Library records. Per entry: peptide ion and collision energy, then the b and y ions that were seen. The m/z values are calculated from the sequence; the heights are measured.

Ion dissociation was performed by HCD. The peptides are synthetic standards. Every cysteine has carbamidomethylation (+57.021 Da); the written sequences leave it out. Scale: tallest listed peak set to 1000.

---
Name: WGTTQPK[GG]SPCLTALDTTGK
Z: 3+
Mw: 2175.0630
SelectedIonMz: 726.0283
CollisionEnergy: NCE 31
peak_list:
- [147.113, 90, "y1"]
- [204.134, 80, "y2"]
- [244.108, 90, "b2"]
- [305.182, 60, "y3"]
- [345.156, 100, "b3"]
- [406.230, 140, "y4"]
- [446.203, 40, "b4"]
- [521.257, 120, "y5"]
- [574.262, 150, "b5"]
- [588.800, 440, "y11(2+)"]
- [632.316, 70, "y12(2+)"]
- [634.341, 210, "y6"]
- [671.315, 30, "b6"]
- [705.378, 300, "y7"]
- [753.385, 20, "y13(2+)"]
- [801.911, 1000, "y14(2+)"]
- [806.425, 480, "y8"]
- [913.453, 50, "b7"]
- [919.509, 270, "y9"]
- [936.451, 200, "b16(2+)"]
- [995.499, 40, "y18(2+)"]
- [1000.485, 90, "b8"]
- [1079.540, 120, "y10"]
- [1176.593, 280, "y11"]
- [1263.625, 140, "y12"]
- [1602.816, 30, "y14"]

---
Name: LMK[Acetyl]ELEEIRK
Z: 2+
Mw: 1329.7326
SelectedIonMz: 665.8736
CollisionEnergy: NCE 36
peak_list:
- [147.113, 470, "y1"]
- [245.132, 80, "b2"]
- [303.214, 170, "y2"]
- [415.237, 160, "b3"]
- [416.298, 380, "y3"]
- [543.811, 240, "y8(2+)"]
- [545.341, 110, "y4"]
- [609.332, 150, "y9(2+)"]
- [674.383, 430, "y5"]
- [787.467, 860, "y6"]
- [916.510, 1000, "y7"]
- [1086.615, 880, "y8"]

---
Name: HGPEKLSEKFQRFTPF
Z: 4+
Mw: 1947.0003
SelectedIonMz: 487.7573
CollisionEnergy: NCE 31
peak_list:
- [195.088, 580, "b2"]
- [263.139, 43, "y2"]
- [275.143, 58, "b5(2+)"]
- [292.140, 43, "b3"]
- [331.685, 580, "b6(2+)"]
- [364.187, 203, "y3"]
- [375.201, 72, "b7(2+)"]
- [398.211, 58, "y6(2+)"]
- [421.183, 783, "b4"]
- [439.722, 72, "b8(2+)"]
- [479.925, 478, "b12(3+)"]
- [503.769, 145, "b9(2+)"]
- [509.949, 101, "y12(3+)"]
- [511.255, 101, "y4"]
- [528.948, 667, "b13(3+)"]
- [535.793, 116, "y8(2+)"]
- [549.278, 681, "b5"]
- [562.630, 159, "b14(3+)"]
- [585.314, 101, "y14(3+)"]
- [600.314, 72, "y9(2+)"]
- [604.321, 290, "y15(3+)"]
- [643.830, 1000, "y10(2+)"]
- [667.356, 174, "y5"]
- [700.372, 478, "y11(2+)"]
- [764.420, 116, "y12(2+)"]
- [792.918, 116, "b13(2+)"]
- [795.415, 246, "y6"]
- [942.483, 188, "y7"]

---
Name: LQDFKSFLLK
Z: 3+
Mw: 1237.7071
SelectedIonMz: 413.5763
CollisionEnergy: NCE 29
peak_list:
- [147.113, 910, "y1"]
- [242.150, 310, "b2"]
- [260.197, 470, "y2"]
- [357.177, 260, "b3"]
- [368.242, 100, "y6(2+)"]
- [373.281, 260, "y3"]
- [441.776, 570, "y7(2+)"]
- [499.289, 400, "y8(2+)"]
- [520.349, 260, "y4"]
- [563.319, 330, "y9(2+)"]
- [607.381, 1000, "y5"]
- [735.476, 450, "y6"]
- [882.545, 90, "y7"]

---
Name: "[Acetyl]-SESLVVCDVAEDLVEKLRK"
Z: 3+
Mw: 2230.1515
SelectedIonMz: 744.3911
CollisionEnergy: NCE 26
peak_list:
- [130.050, 50, "b1"]
- [147.113, 30, "y1"]
- [259.092, 30, "b2"]
- [346.124, 200, "b3"]
- [459.209, 270, "b4"]
- [558.277, 210, "b5"]
- [565.332, 30, "y9(2+)"]
- [600.851, 20, "y10(2+)"]
- [650.385, 30, "y11(2+)"]
- [657.345, 30, "b6"]
- [707.899, 90, "y12(2+)"]
- [787.914, 470, "y13(2+)"]
- [837.448, 970, "y14(2+)"]
- [885.588, 20, "y7"]
- [886.982, 1000, "y15(2+)"]
- [943.524, 160, "y16(2+)"]
- [987.040, 140, "y17(2+)"]
- [1000.615, 30, "y8"]
- [1129.658, 10, "y9"]
- [1200.695, 20, "y10"]

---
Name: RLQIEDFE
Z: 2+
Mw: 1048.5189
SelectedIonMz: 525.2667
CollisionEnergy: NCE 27
peak_list:
- [148.060, 350, "y1"]
- [270.192, 30, "b2"]
- [295.129, 180, "y2"]
- [320.692, 20, "b5(2+)"]
- [378.206, 20, "b6(2+)"]
- [398.251, 150, "b3"]
- [410.156, 30, "y3"]
- [511.335, 210, "b4"]
- [640.378, 200, "b5"]
- [755.405, 1000, "b6"]
- [902.473, 510, "b7"]

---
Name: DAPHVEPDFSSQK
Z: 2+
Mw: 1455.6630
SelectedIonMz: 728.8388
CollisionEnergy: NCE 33
peak_list:
- [147.113, 190, "y1"]
- [187.071, 50, "b2"]
- [275.171, 90, "y2"]
- [284.124, 80, "b3"]
- [362.203, 200, "y3"]
- [421.183, 560, "b4"]
- [449.235, 150, "y4"]
- [504.725, 20, "b9(2+)"]
- [520.251, 340, "b5"]
- [548.241, 20, "b10(2+)"]
- [587.280, 530, "y10(2+)"]
- [596.304, 320, "y5"]
- [635.807, 1000, "y11(2+)"]
- [649.294, 380, "b6"]
- [671.325, 110, "y12(2+)"]
- [711.331, 60, "y6"]
- [746.347, 20, "b7"]
- [808.384, 680, "y7"]
- [861.374, 140, "b8"]
- [937.426, 440, "y8"]
- [1008.442, 70, "b9"]
- [1036.495, 490, "y9"]
- [1173.553, 180, "y10"]
- [1182.506, 30, "b11"]
- [1270.606, 30, "y11"]
- [1310.565, 30, "b12"]

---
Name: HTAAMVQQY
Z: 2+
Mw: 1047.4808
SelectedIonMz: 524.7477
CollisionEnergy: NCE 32
peak_list:
- [182.081, 310, "y1"]
- [239.114, 240, "b2"]
- [256.618, 10, "b5(2+)"]
- [306.152, 110, "b6(2+)"]
- [310.140, 130, "y2"]
- [370.181, 20, "b7(2+)"]
- [381.188, 290, "b4"]
- [434.211, 20, "b8(2+)"]
- [438.198, 10, "y3"]
- [512.229, 1000, "b5"]
- [611.297, 630, "b6"]
- [668.307, 20, "y5"]
- [739.356, 280, "b7"]
- [867.414, 70, "b8"]

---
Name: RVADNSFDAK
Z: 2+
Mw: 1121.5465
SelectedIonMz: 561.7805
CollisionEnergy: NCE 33
peak_list:
- [147.113, 360, "y1"]
- [218.150, 520, "y2"]
- [256.177, 30, "b2"]
- [322.162, 20, "b6(2+)"]
- [327.214, 30, "b3"]
- [333.177, 160, "y3"]
- [442.241, 340, "b4"]
- [480.245, 40, "y4"]
- [556.284, 120, "b5"]
- [567.277, 40, "y5"]
- [643.316, 280, "b6"]
- [681.320, 60, "y6"]
- [790.384, 150, "b7"]
- [905.411, 1000, "b8"]
- [976.448, 220, "b9"]

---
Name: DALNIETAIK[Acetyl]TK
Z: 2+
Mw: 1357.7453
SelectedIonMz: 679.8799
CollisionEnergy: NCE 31
peak_list:
- [147.113, 40, "y1"]
- [187.071, 360, "b2"]
- [248.160, 90, "y2"]
- [300.155, 270, "b3"]
- [414.198, 300, "b4"]
- [418.266, 370, "y3"]
- [527.282, 130, "b5"]
- [531.350, 200, "y4"]
- [602.387, 200, "y5"]
- [703.435, 510, "y6"]
- [828.410, 20, "b8"]
- [832.477, 1000, "y7"]
- [945.562, 450, "y8"]
- [1059.604, 460, "y9"]
- [1172.688, 40, "y10"]

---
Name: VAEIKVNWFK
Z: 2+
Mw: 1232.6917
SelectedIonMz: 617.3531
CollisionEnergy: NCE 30
peak_list:
- [147.113, 360, "y1"]
- [171.113, 800, "b2"]
- [294.181, 470, "y2"]
- [300.155, 590, "b3"]
- [411.237, 50, "y6(2+)"]
- [413.239, 70, "b4"]
- [467.779, 160, "y7(2+)"]
- [480.261, 470, "y3"]
- [532.300, 100, "y8(2+)"]
- [567.819, 230, "y9(2+)"]
- [754.446, 90, "b7"]
- [821.467, 1000, "y6"]
- [934.551, 810, "y7"]
- [940.525, 70, "b8"]
- [1063.594, 920, "y8"]
- [1087.594, 60, "b9"]
- [1134.631, 380, "y9"]

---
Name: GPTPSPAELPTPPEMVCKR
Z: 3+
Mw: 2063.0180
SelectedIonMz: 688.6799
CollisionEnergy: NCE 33
peak_list:
- [155.081, 160, "b2"]
- [175.119, 120, "y1"]
- [256.129, 130, "b3"]
- [353.182, 50, "b4"]
- [440.214, 20, "b5"]
- [460.228, 230, "y7(2+)"]
- [463.245, 40, "y3"]
- [508.754, 1000, "y8(2+)"]
- [562.313, 40, "y4"]
- [607.805, 50, "y10(2+)"]
- [608.304, 40, "b7"]
- [664.347, 50, "y11(2+)"]
- [693.353, 100, "y5"]
- [737.346, 60, "b8"]
- [812.913, 100, "y14(2+)"]
- [822.396, 70, "y6"]
- [850.430, 110, "b9"]
- [856.429, 40, "y15(2+)"]
- [904.955, 120, "y16(2+)"]
- [919.449, 460, "y7"]
- [955.479, 20, "y17(2+)"]
- [1016.502, 370, "y8"]
- [1048.531, 70, "b11"]
- [1117.549, 50, "y9"]
- [1214.602, 420, "y10"]
- [1327.686, 30, "y11"]

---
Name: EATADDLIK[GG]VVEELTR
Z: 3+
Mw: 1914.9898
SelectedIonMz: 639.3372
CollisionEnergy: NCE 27
peak_list:
- [175.119, 50, "y1"]
- [201.087, 100, "b2"]
- [276.167, 100, "y2"]
- [302.135, 30, "b3"]
- [373.706, 70, "y6(2+)"]
- [389.251, 110, "y3"]
- [423.240, 20, "y7(2+)"]
- [518.293, 280, "y4"]
- [536.269, 20, "b9(2+)"]
- [544.309, 400, "y8(2+)"]
- [585.804, 10, "b10(2+)"]
- [600.851, 130, "y9(2+)"]
- [603.226, 20, "b6"]
- [647.336, 1000, "y5"]
- [657.393, 60, "y10(2+)"]
- [714.906, 80, "y11(2+)"]
- [716.310, 50, "b7"]
- [746.404, 740, "y6"]
- [772.420, 180, "y12(2+)"]
- [807.938, 150, "y13(2+)"]
- [829.394, 60, "b8"]
- [845.473, 420, "y7"]
- [858.462, 240, "y14(2+)"]
- [871.446, 20, "b15(2+)"]
- [893.981, 30, "y15(2+)"]
- [1071.532, 20, "b9"]
- [1087.611, 120, "y8"]
- [1170.600, 20, "b10"]
- [1200.695, 30, "y9"]